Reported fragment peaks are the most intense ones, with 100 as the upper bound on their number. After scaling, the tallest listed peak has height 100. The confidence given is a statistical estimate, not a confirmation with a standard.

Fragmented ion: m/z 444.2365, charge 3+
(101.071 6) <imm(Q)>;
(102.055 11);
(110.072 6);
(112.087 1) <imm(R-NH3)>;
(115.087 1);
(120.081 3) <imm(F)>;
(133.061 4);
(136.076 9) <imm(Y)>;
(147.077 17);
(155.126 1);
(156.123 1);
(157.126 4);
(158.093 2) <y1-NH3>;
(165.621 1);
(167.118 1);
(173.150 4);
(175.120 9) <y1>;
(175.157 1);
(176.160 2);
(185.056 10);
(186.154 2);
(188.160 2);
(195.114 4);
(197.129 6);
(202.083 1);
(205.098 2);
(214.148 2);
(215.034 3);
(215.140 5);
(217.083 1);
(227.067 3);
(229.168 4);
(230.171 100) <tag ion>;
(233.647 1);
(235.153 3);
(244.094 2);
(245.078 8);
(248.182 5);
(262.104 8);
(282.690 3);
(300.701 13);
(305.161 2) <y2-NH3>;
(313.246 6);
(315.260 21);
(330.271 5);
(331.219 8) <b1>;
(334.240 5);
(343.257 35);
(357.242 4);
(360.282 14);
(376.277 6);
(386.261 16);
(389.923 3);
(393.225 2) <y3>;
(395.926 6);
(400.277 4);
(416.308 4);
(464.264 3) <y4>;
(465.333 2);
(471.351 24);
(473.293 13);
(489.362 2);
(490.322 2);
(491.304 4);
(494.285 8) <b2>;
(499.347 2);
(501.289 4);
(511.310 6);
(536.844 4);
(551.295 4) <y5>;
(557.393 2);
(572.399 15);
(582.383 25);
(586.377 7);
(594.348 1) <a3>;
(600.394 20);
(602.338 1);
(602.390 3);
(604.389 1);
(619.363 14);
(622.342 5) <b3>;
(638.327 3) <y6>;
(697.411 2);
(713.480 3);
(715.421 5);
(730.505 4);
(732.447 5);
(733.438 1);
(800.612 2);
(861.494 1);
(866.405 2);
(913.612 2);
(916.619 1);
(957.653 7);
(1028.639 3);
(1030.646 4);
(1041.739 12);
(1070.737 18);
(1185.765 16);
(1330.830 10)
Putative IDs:
#1 (+229.16)-TYQASSAAFR - 90%
Modifications: a TMT 6/10/11-plex tag on the N-terminus; Elemental formula: C56[13C]4H92N15[15N]O18; Theoretical neutral mass: 1329.6880 Da; Precursor error: -0.3 ppm; Matched intensity: 24%; Measured neutral mass: 1329.688 Da; Residues whose order the peaks leave open: A8-F9

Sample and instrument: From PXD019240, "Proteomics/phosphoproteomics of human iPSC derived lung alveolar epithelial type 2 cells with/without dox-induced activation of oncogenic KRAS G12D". The sample was prepared from Homo sapiens. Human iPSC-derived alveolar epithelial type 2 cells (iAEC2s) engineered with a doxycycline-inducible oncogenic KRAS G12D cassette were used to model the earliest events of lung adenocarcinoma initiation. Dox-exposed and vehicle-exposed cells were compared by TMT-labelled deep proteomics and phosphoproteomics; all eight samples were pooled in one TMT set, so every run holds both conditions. Sample details: strain: iPSC line with NKX2-1 GFP and SFTPC tdTomato reporters; material: iPSC-derived alveolar epithelial type 2 cells; genotype: doxycycline-inducible KRAS G12D in AAVS1; extract: whole proteome; tmt mix: doxycycline vs vehicle. The sample was digested using trypsin. The spectra were recorded on Q Exactive HF-X. Peaks come from MaxQuant's processed lists, in which most multiply charged fragments are given as 1+.